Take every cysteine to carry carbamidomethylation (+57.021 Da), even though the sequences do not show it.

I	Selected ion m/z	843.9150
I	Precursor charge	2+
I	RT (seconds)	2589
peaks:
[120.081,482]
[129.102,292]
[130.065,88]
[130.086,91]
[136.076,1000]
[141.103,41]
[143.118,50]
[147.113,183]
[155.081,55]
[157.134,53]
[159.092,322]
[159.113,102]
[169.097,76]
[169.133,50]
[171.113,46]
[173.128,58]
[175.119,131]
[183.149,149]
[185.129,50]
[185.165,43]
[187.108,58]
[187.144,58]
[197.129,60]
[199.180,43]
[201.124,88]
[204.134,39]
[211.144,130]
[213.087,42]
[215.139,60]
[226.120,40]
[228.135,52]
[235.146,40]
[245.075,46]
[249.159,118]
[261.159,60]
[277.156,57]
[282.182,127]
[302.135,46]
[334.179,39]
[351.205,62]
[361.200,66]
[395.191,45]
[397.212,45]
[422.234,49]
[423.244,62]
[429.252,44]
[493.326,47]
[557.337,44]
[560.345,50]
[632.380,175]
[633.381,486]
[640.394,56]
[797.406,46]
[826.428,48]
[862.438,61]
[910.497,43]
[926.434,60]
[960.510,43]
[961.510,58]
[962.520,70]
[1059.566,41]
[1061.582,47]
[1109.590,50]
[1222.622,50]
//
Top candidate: SVDEFAQLFTDTVSK
Probability correct: 0.90
Mods: none
Chemical formula: C75H115N17O27
Precursor error: +0.4 ppm
Explained intensity: 23%
Precursor neutral mass: 1685.815 Da
Marked peaks: Imm-F = 120.08 | y1-H2O = 129.10 | y1-NH3 = 130.09 | y1 = 147.11 | a2 = 159.11 | b2-H2O = 169.10 | b2 = 187.11 | b3 = 302.14 | y7 = 797.41 | y8 = 910.50 | y10 = 1109.59

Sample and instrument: Digestion enzyme: trypsin. Instrument: Q Exactive HF, HCD.